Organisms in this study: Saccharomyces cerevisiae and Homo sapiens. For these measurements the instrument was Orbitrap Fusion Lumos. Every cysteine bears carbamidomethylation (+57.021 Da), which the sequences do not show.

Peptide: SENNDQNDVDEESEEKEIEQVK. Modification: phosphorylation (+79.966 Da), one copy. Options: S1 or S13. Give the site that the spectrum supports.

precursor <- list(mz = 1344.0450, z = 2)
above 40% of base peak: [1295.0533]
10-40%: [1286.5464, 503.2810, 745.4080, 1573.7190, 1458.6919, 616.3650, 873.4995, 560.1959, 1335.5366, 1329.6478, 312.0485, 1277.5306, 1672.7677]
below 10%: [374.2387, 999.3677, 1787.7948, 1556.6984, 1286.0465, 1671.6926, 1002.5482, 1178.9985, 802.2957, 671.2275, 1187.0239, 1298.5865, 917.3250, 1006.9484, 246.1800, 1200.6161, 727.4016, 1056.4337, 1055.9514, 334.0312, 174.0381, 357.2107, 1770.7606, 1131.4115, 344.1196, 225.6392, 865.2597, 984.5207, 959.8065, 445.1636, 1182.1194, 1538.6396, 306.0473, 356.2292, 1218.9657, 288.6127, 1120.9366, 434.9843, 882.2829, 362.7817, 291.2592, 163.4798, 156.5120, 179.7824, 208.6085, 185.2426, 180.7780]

It is S13, and not S1, that fits b5 at 560.1959, y19^2+ at 1178.9985 and y13 at 1671.6926. S13 is the site: SENNDQNDVDEES(ph)EEKEIEQVK.

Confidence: high
What each peak is: 246.1800 y2; 374.2387 y3; 503.2810 y4; 616.3650 y5; 745.4080 y6; 873.4995 y7; 1002.5482 y8; 1298.5865 y10; 1671.6926 y13; 1770.7606 y14; 1178.9985 y19^2+; 445.1636 b4; 560.1959 b5; 802.2957 b7; 917.3250 b8; 1131.4115 b10; 356.2292 y3-H2O; 357.2107 y3-NH3; 727.4016 y6-H2O; 984.5207 y8-H2O; 1200.6161 y10-H3PO4; 1329.6478 y11-H3PO4; 1458.6919 y12-H3PO4; 1538.6396 y12-H2O; 1573.7190 y13-H3PO4; 1672.7677 y14-H3PO4; 1787.7948 y15-H3PO4; 1055.9514 y17-NH3^2+; 1187.0239 y20-H3PO4^2+; 671.2275 b6-NH3; 999.3677 b9-NH3; 1295.0533 prec-H3PO4^2+; 1335.5366 prec-NH3^2+; 344.1196 NND internal